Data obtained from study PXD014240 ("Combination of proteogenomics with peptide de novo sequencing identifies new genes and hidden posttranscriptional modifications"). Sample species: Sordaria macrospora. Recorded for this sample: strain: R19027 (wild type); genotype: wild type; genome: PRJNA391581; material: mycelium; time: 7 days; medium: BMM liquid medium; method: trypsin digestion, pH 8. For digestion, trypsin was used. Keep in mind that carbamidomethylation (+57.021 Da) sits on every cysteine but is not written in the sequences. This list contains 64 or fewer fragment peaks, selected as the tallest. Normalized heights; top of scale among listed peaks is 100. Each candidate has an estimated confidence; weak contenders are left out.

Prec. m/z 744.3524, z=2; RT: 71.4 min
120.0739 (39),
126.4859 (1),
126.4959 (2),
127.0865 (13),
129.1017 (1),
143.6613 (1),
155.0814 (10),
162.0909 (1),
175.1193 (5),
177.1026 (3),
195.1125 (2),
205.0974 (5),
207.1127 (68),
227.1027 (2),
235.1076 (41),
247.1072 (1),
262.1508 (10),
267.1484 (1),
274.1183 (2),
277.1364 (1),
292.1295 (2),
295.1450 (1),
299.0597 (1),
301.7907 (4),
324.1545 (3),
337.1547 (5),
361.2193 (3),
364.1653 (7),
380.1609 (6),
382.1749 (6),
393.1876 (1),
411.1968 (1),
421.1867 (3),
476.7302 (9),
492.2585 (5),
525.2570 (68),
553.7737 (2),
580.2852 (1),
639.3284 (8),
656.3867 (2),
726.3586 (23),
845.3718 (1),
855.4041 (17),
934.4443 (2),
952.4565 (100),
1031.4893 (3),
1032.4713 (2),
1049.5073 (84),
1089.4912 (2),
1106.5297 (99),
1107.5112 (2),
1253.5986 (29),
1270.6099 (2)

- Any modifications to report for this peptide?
  No, nothing to report.

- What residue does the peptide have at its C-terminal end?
  The residue is arginine (R).

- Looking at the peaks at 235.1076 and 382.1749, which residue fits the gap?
  A gap of 147.0673 fits phenylalanine (F), residue mass 147.0684.

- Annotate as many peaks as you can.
  internal GP-CO 127.0865; internal GP 155.0814; y1 175.1193; internal FG-CO 177.1026; internal PP 195.1125; internal FG 205.0974; a2 207.1127; internal PE 227.1027; b2 235.1076; y2 262.1508; internal FF-CO 267.1484; internal FF 295.1450; internal PPE 324.1545; y3 361.2193; b3-H2O 364.1653; b3 382.1749; b4-H2O 421.1867; y8²⁺ 476.7302; y4 492.2585; y9²⁺ 525.2570; y10²⁺ 553.7737; y5 639.3284; y6 726.3586; y7 855.4041; y8-H2O 934.4443; y8 952.4565; y9-H2O 1031.4893; y9 1049.5073; y10 1106.5297; y11 1253.5986

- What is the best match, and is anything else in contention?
  SFFGPPESFMVSR (prob. 0.99)

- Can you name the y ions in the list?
  y1, y2, y3, y4, y5, y6, y7, y8, y9, y10 and y11.

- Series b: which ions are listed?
  b2 and b3.

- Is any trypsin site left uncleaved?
  None present.